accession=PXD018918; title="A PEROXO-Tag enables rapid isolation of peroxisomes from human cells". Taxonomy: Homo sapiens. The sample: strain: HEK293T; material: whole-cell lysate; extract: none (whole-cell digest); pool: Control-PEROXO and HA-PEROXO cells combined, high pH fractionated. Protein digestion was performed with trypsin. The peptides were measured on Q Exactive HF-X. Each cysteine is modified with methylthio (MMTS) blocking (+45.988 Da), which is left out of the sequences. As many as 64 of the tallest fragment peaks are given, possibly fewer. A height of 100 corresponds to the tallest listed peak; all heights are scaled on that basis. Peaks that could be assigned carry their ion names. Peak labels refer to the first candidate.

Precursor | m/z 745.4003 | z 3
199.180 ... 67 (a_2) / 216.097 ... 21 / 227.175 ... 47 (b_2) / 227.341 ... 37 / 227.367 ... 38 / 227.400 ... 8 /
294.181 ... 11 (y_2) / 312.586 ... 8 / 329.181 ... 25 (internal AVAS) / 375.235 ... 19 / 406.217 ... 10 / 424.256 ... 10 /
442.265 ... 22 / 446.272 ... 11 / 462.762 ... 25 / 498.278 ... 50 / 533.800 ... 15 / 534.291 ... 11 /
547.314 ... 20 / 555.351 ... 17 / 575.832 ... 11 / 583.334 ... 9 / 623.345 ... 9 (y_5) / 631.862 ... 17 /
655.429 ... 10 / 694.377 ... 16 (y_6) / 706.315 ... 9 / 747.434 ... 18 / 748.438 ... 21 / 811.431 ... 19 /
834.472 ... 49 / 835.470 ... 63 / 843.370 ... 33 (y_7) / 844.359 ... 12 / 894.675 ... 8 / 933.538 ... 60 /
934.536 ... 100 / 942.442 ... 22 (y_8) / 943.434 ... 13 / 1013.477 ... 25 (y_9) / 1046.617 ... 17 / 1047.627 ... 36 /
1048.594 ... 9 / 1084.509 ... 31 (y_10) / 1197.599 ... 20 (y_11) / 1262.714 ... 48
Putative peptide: IIPAVASTNAVIAAVCATEVFK
Estimated confidence: highly likely, 90%
Also possible: -
Modified residues: only the fixed ones
Chemical formula: C100H168N24O29S2
Calculated mass: 2233.1850 Da
Mass error: -2.7 ppm
Intensity explained: 26%
Cleavages seen: 9 of 21
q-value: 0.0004
Protein match: NEDD8-activating enzyme E1 catalytic subunit (UBA3, Q8TBC4)
Position in protein: 309-330
Observed mass: 2233.179 Da